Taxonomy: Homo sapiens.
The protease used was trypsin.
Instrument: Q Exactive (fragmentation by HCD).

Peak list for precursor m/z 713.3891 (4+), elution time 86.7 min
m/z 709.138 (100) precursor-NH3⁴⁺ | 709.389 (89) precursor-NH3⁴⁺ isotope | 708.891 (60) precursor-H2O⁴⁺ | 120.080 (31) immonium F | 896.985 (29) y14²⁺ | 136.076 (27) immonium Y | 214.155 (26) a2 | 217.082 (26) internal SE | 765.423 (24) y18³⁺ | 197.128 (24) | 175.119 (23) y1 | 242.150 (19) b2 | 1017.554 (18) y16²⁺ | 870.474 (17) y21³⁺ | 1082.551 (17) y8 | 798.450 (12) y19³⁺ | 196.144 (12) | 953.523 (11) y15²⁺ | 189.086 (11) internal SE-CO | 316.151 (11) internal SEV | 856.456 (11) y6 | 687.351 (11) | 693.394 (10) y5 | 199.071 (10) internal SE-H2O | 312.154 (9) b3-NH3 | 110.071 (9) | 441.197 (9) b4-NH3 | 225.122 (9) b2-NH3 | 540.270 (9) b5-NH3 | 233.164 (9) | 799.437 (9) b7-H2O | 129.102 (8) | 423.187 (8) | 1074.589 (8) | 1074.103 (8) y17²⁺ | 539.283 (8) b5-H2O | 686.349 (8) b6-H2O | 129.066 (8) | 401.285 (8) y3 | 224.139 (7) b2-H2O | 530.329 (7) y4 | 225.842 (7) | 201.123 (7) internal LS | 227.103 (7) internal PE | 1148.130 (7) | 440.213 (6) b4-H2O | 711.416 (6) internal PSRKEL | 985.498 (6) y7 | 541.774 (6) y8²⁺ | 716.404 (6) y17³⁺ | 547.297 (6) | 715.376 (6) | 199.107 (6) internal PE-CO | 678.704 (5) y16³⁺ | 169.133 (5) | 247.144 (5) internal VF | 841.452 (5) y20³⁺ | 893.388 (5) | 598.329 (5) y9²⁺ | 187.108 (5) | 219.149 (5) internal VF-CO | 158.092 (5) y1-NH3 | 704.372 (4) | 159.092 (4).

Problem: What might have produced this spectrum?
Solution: QLSEVFIQLPSRKELPEYYELIR
Estimated confidence: high, 99%

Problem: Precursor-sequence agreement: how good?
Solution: Calculation gives m/z 713.3905, hence an error of -1.9 ppm.